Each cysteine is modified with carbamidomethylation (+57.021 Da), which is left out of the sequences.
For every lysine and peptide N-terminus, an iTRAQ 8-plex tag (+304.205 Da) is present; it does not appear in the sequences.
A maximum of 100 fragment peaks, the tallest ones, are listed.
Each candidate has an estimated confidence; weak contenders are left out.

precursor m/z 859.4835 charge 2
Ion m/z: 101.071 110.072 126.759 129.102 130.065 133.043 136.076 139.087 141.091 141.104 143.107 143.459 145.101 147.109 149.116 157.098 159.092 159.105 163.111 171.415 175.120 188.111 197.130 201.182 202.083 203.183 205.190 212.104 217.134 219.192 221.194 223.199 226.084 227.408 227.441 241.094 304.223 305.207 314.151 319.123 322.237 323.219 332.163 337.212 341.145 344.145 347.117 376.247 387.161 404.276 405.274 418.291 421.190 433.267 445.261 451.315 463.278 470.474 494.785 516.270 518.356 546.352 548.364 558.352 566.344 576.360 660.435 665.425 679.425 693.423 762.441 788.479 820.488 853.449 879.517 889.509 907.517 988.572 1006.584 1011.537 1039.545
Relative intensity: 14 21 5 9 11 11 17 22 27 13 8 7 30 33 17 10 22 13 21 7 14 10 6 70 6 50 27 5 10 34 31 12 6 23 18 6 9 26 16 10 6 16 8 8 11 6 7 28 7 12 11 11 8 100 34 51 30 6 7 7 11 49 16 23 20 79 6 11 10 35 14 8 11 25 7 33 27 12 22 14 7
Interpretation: QLFCWIDK (prob. 50%) or QLFCWLDK (prob. 50%)
Leucine and isoleucine cannot be told apart here.
Precursor neutral mass: 1716.952 Da
Peak assignments (top candidate): 451.32 = y1; 566.34 = y2; 679.43 = y3; 433.27 = b1; 546.35 = b2; 693.42 = b3; 853.45 = b4; 1039.55 = b5; 405.27 = a1; 518.36 = a2; 665.43 = a3; 1011.54 = a5; 421.19 = internal-LFC; 101.07 = immonium Q; 133.04 = immonium C(cam); 159.09 = immonium W

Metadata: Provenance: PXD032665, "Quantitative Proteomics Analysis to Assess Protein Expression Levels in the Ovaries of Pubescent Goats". Sample: Capra hircus. Protease used: trypsin. Acquired on Q Exactive HF.